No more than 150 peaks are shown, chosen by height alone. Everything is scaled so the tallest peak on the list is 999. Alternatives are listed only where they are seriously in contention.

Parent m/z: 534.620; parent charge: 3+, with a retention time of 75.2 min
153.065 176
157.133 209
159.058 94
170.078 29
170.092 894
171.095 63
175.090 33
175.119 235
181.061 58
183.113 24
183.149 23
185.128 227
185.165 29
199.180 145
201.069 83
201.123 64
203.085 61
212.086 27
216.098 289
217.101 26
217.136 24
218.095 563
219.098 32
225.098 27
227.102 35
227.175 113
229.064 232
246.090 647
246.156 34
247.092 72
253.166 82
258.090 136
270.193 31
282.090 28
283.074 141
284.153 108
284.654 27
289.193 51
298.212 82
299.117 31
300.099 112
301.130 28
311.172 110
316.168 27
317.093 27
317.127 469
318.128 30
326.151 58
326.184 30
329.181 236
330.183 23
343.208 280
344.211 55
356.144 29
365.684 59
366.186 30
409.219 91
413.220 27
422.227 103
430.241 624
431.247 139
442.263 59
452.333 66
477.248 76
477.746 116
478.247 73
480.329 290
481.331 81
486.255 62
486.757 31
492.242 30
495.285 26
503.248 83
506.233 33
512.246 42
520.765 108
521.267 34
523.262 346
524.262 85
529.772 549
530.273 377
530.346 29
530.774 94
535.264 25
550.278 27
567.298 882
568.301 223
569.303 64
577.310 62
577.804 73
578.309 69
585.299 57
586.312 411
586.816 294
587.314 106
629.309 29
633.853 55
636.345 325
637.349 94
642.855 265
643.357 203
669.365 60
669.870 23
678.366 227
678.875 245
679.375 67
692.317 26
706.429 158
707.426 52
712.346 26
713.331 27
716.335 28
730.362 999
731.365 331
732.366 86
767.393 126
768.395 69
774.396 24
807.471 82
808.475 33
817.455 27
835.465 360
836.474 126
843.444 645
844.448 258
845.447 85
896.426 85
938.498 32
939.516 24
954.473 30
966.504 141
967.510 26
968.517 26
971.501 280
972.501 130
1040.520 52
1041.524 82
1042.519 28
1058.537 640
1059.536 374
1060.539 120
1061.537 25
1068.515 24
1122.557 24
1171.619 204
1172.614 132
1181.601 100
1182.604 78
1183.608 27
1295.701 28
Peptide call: IRPLPEEMLNYAR - 0.90
Calculated monoisotopic mass: 1600.8395 Da
Share of listed intensity explained: 15%
Cleavages seen: 10 of 12
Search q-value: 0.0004
Source protein: Exosome complex component 10 (Exosc10, D4A1X2)
Residues: 426-438
Protein's organism: Rattus norvegicus
Neutral mass: 1600.838 Da
Ions assigned: 835.465: b7 | 523.262: y4 | 636.345: y5 | 480.329: b4 | 175.119: y1 | 706.429: b6 | 966.504: b8 | 767.393: y6 | 836.474: b7 iso1 | 637.349: y5 iso1 | 409.219: y3 | 524.262: y4 iso1 | 896.426: y7 | 807.471: a7 | 253.166: b2-NH3 | 481.331: b4 iso1 | 768.395: y6 iso1 | 452.333: a4 | 707.426: b6 iso1 | 289.193: b5 2+ | 246.156: y2 | 808.475: a7 iso1 | 506.233: y4-NH3 | 270.193: b2 | 817.455: b7-H2O | 967.510: b8 iso1 | 968.517: b8 iso2
Probably co-isolated: NMALLSQLYHSPAR, 3+, precursor 534.28. Ions: 246.090: b2 | 317.127: b3 | 343.208: y3 | 430.241: y4 | 567.298: y5 | 730.362: y6 | 843.444: y7 | 971.501: y8 | 1058.537: y9 | 1171.619: y10

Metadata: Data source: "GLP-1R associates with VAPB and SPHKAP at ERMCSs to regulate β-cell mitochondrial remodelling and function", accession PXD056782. Species of origin: Rattus norvegicus. Recorded for this sample: material: beta cell line (insulinoma cells); extract: anti-FLAG co-immunoprecipitate, on-bead tryptic digest. Cleaved with trypsin. MS/MS on Q Exactive, fragmentation by HCD.